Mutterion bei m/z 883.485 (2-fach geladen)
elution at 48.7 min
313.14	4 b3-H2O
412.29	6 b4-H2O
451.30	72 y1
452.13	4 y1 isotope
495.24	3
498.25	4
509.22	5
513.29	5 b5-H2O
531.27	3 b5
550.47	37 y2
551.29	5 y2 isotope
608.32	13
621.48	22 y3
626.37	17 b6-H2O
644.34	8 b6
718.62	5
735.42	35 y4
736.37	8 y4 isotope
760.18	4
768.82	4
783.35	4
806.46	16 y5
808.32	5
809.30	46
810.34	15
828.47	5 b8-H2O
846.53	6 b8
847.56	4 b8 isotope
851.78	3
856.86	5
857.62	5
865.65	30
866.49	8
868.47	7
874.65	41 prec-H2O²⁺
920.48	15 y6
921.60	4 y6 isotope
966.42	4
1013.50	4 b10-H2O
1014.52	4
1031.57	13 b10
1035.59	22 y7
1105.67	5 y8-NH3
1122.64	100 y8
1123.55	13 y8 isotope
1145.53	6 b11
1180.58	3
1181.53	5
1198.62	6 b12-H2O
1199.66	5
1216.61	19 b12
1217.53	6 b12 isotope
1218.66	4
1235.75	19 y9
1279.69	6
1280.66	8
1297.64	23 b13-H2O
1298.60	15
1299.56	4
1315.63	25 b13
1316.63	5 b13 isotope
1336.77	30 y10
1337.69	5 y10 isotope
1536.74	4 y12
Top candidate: TQTVTISDNANAVK[+304.2071], probability 0.99
Molecular formula: C68[13C]7H129N19[15N]2O27; Calculated mass: 1764.9542 Da; Matched intensity: 74%; Backbone bonds with an ion: 11 of 13; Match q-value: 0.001; Residues whose order the peaks leave open: T1-Q2, T3-V4

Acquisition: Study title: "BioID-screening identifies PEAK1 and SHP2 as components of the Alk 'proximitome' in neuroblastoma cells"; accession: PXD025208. organism=Homo sapiens. Sample conditions: strain: neuroblastoma cell line expressing inducible ALK-BirA*; material: cells; extract: streptavidin pull-down of biotinylated proteins. Digest: trypsin. Spectra were recorded on Orbitrap Fusion Lumos using CID fragmentation. The fragment scans are low resolution (about ±0.5 m/z).